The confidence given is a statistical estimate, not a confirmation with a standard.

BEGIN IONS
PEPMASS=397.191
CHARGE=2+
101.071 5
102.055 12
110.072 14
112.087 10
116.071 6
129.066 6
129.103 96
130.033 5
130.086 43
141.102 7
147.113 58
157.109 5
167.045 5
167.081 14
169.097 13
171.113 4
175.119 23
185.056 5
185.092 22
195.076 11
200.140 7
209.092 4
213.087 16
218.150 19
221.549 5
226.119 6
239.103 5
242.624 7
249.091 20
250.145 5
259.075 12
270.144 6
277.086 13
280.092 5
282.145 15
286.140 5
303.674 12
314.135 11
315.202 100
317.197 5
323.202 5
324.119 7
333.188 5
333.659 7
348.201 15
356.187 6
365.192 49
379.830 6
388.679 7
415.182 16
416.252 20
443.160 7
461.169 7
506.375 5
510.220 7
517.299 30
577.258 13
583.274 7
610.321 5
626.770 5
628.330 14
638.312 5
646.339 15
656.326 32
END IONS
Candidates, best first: {"EM[Oxidation]TTPAK": "almost certain"}
Elemental formula: C32H56N8O13S
Calculated monoisotopic mass: 792.3688 Da
Intensity explained: 59%
Cleavages seen: 5 of 6
Protein match: Xin actin-binding repeat-containing protein 2 (XIRP2, A4UGR9)
Location: 208-214
Fragment ions: a1 (102.055), y1-H2O (129.103), y1-NH3 (130.086), y1 (147.113), y2-H2O (200.140), b2-CH4SO (213.087), y2 (218.150), a2 (249.091), y5-H2O^2 (250.145), b2-H2O (259.075), int(TPA) (270.144), b2 (277.086), b3-CH4SO (314.135), y3 (315.202), parent-CH4SO^2 (365.192), parent-NH3^2 (388.679), b4-CH4SO (415.182), y4 (416.252), b4-H2O (461.169), y5 (517.299), b6-CH4SO (583.274)

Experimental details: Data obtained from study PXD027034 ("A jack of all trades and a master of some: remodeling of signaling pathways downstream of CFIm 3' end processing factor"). Source species: Homo sapiens. Sample details: material: cultured cells (cell line). These spectra were measured on Q Exactive HF.